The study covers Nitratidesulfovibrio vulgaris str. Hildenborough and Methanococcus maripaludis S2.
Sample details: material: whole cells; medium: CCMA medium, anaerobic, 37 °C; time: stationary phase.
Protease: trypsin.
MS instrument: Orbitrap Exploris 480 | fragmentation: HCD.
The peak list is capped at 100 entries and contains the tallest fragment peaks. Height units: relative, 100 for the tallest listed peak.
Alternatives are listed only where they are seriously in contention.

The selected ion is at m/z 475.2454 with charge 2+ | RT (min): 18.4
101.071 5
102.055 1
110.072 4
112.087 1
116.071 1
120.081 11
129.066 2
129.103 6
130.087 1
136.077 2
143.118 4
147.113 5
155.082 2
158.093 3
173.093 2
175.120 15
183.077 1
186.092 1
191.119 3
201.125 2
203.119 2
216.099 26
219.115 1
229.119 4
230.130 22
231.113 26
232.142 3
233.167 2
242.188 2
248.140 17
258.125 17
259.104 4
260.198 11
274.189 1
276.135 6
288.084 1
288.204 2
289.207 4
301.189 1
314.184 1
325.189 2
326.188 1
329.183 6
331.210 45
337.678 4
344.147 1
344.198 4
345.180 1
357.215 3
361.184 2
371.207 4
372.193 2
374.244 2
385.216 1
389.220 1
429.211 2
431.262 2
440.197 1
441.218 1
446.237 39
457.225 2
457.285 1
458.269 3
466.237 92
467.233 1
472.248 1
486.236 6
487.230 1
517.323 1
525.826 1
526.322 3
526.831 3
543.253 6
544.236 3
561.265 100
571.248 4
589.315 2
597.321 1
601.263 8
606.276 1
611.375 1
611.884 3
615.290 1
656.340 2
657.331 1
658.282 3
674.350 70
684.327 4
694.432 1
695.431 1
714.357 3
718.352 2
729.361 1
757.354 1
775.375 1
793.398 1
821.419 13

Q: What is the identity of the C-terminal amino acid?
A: Arginine, i.e. R.

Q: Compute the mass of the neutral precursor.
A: Computed: 948.476 Da. Method: (m/z − 1.00728) × 2.

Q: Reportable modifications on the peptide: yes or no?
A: No modification to report.

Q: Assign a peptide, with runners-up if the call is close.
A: QFIDDGVR (prob. 0.99)

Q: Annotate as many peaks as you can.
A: 561.27 = y5 | 466.24 = prec-H2O 2+ | 674.35 = y6 | 331.21 = y3 | 446.24 = y4 | 248.14 = a2 | 258.13 = b2-H2O | 175.12 = y1 | 821.42 = y7 | 120.08 = imm(F) | 601.26 = b5-H2O | 486.24 = b4-H2O | 276.14 = b2 | 543.25 = y5-H2O | 101.07 = a1 | 229.12 = int. ID | 371.21 = b3-H2O | 337.68 = y6 2+ | 658.28 = b6-H2O | 158.09 = y1-NH3 | 544.24 = y5-NH3 | 372.19 = b3-NH3 | 201.13 = int. ID-CO | 656.34 = y6-H2O | 429.21 = y4-NH3 | 757.35 = b7-H2O | 112.09 = imm(R-NH3) | 288.08 = int. DDG | 344.15 = int. IDD | 274.19 = y2 | 314.18 = y3-NH3 | 389.22 = b3

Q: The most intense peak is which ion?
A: m/z 561.265 represents y5, namely the last 5 residues (DDGVR), charge 1+.

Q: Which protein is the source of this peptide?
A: Probable cytosol aminopeptidase (pepA, Q72F03, Nitratidesulfovibrio vulgaris), residues 458 to 465.